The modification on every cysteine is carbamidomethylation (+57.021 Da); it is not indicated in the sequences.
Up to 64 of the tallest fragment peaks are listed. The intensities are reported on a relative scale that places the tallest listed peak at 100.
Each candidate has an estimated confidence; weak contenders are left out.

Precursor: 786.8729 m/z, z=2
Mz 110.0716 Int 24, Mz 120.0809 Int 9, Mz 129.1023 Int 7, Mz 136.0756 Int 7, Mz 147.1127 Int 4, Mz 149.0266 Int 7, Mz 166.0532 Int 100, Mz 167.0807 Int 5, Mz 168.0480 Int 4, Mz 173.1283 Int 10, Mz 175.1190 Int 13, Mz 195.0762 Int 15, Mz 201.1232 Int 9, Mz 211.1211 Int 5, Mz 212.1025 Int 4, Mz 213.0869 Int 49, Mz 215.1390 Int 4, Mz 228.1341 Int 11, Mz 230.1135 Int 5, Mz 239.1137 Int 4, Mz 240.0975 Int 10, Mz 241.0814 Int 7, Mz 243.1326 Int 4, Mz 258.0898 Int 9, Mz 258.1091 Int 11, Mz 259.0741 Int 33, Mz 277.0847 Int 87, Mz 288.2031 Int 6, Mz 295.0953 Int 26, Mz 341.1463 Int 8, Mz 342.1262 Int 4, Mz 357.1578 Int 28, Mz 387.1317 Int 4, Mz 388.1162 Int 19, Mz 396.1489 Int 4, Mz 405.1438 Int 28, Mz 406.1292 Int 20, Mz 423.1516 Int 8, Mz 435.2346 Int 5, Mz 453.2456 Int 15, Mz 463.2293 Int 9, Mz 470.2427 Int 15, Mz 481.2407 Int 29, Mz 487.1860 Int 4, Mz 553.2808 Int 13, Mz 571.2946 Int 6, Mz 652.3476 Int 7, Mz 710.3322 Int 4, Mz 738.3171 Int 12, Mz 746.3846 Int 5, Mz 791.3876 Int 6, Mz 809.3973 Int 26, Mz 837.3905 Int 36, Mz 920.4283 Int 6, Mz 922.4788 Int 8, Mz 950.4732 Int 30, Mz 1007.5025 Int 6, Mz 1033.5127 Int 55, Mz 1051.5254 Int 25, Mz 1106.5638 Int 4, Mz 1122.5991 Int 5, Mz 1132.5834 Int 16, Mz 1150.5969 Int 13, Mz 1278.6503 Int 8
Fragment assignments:
y1+ +M(ox) 166.0532
y2+ +E 295.0953
y3+ +Q 423.1516
b2+ +LE 243.1326
b4+ +TH 481.2407
b6+ +PC 738.3171
b7+ +V 837.3905
b8+ +I 950.4732
b9+ +T 1051.5254
b10+ +V 1150.5969
b11+ +Q 1278.6503
y2-H2O+ 277.0847
y3-H2O+ 405.1438
y3-NH3+ 406.1292
b4-H2O+ 463.2293
b9-H2O+ 1033.5127
b10-H2O+ 1132.5834
a2+ 215.1390
a4+ 453.2456
a6+ 710.3322
a7+ 809.3973
a8+ 922.4788
a10+ 1122.5991
internal TV-CO 173.1283
internal TV 201.1232
internal VQ 228.1341
internal QE-CO 230.1135
internal TH 239.1137
internal QE-H2O 240.0975
internal PC 258.0898
internal QE 258.1091
internal PCV 357.1578
internal PCVI 470.2427
H immonium 110.0716
What it could be:
1) LETHPCVITVQEM(ox) (confidence 0.99)
Molecular formula: C66H109N17O23S2 | Monoisotopic mass: 1571.7324 Da | Cleavages seen: 9 of 12 | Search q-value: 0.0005 | Neutral mass: 1571.731 Da | Peptide ends: one end was not made by the enzyme

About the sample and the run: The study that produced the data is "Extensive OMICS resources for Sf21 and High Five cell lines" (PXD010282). Species in the dataset: Spodoptera frugiperda and Trichoplusia ni. Sample conditions: strain: Sf21; material: cells; extract: tryptic peptides, high pH reversed-phase prefractionated; method: MaxQuant Andromeda peak list, HCD FTMS. Digestion: trypsin. The peak lists were processed by MaxQuant, which moves fragments of known charge to their 1+ m/z.